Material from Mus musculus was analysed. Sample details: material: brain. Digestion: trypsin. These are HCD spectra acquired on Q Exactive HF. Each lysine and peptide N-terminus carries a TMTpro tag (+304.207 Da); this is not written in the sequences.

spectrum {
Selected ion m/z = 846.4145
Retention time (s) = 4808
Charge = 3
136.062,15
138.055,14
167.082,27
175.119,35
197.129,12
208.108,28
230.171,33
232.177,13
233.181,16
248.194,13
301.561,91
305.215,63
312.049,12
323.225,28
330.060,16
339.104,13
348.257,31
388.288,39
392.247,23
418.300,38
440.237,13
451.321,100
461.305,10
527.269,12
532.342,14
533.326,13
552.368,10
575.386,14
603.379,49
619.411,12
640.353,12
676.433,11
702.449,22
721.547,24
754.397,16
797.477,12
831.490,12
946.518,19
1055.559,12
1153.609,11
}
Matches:
1. LGGAVEDSSS(+79.97)PPSTLNLSGAHR as its M+1 isotope (tentative, 50%)
2. LGGAVEDSS(+79.97)SPPSTLNLSGAHR as its M+1 isotope (doubtful, 20%)
3. LGGAVEDS(+79.97)SSPPSTLNLSGAHR as its M+1 isotope (doubtful, 20%)
The site of the modification is ambiguous.
Protein's organism: Mus musculus
Observed mass: 2536.222 Da (M+1 peak)
Peak labels under the best match: y1 at 175.119; y4 at 440.237; y5 at 527.269; y6 at 640.353; y7 at 754.397; y10 at 1055.559; b1 at 418.300; b3 at 532.342; b4 at 603.379; b5 at 702.449; b6 at 831.490; b7 at 946.518; a4 at 575.386; intact tag at 305.215